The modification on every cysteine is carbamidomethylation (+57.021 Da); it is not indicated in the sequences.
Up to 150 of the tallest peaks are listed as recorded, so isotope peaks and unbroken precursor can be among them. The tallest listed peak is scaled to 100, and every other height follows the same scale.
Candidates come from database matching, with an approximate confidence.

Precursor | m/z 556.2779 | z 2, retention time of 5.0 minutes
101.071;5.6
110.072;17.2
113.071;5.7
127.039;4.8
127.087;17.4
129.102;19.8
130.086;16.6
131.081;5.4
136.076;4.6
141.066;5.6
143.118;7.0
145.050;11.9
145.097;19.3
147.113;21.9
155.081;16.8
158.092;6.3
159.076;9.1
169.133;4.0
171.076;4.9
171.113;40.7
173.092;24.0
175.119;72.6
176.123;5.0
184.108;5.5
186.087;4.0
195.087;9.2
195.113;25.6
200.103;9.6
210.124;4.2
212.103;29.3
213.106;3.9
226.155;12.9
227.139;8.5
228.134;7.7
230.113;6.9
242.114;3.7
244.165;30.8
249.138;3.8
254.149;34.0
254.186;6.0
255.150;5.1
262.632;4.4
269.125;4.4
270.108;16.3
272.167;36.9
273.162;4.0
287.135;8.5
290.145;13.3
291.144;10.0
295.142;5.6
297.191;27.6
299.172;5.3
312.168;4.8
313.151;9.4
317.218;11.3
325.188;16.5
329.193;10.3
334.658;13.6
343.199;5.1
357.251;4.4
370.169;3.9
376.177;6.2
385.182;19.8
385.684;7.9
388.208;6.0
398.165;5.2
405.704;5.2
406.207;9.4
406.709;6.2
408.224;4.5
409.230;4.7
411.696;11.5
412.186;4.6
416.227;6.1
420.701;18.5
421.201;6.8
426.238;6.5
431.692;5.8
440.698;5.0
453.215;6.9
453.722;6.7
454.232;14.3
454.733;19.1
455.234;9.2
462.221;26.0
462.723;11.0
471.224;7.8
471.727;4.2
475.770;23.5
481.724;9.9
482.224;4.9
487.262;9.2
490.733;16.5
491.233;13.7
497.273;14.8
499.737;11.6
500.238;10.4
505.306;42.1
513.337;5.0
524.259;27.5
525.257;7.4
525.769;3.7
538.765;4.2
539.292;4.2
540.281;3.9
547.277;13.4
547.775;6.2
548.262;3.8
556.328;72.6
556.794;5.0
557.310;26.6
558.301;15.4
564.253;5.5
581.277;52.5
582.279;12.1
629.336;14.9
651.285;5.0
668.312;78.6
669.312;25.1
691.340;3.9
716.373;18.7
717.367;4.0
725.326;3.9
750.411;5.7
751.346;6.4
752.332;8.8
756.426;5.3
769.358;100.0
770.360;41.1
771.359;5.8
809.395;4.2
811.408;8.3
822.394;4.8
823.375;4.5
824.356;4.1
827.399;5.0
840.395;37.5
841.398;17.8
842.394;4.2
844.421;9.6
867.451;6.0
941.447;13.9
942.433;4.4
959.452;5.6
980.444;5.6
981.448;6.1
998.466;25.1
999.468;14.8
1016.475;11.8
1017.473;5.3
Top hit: LGTATSGPHDR
Estimated confidence: 0.99
Also possible: none in contention
Molecular formula: C45H74N16O17
Monoisotopic mass: 1110.5418 Da
Observed mass: 1110.541 Da
Residues the ladder does not order: P8-H9
Explained peaks:
y1 175.119
y2 290.145
y4 524.259
y5 581.277
y5(2+) 291.144
y6 668.312
y6(2+) 334.658
y7 769.358
y7(2+) 385.182
y8 840.395
y8(2+) 420.701
y9 941.447
y9(2+) 471.224
y10 998.466
y10(2+) 499.737
b2 171.113
b4 343.199
y1-17 158.092
y5-17 564.253
y6-17 651.285
y7-18 751.346
y7-17 752.332
y7-18(2+) 376.177
y8-18 822.394
y8-17 823.375
y8-18(2+) 411.696
y8-17(2+) 412.186
y9-18(2+) 462.221
y10-18 980.444
y10-17 981.448
y10-18(2+) 490.733
b3-18 254.149
b4-18 325.188
b5-18 426.238
a2 143.118
a3 244.165
prec-18(2+) 547.277
internal GP-28 127.087
internal GT-28 131.081
internal GT-18 141.066
internal TA-28 145.097
internal GP 155.081
internal GT 159.076
internal TA 173.092
internal GTA-18 212.103
internal GTA 230.113
internal SGP 242.114
imm. H 110.072
y1+i 176.123
internal GTA-18+i 213.106
b3-18+i 255.150
y7(2+)+i 385.684
y8(2+)+i 421.201
y9-18(2+)+i 462.723
y9(2+)+i 471.727
y10-18(2+)+i 491.233
y10(2+)+i 500.238
y4+i 525.257
prec-18(2+)+i 547.775
y5+i 582.279
y6+i 669.312
y7+i 770.360
y7+2i 771.359
y8+i 841.398
y8+2i 842.394
y10+i 999.468

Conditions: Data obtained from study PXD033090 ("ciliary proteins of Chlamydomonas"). Derived from Chlamydomonas reinhardtii. Digested with trypsin. Recorded with HCD fragmentation (instrument: Q Exactive HF).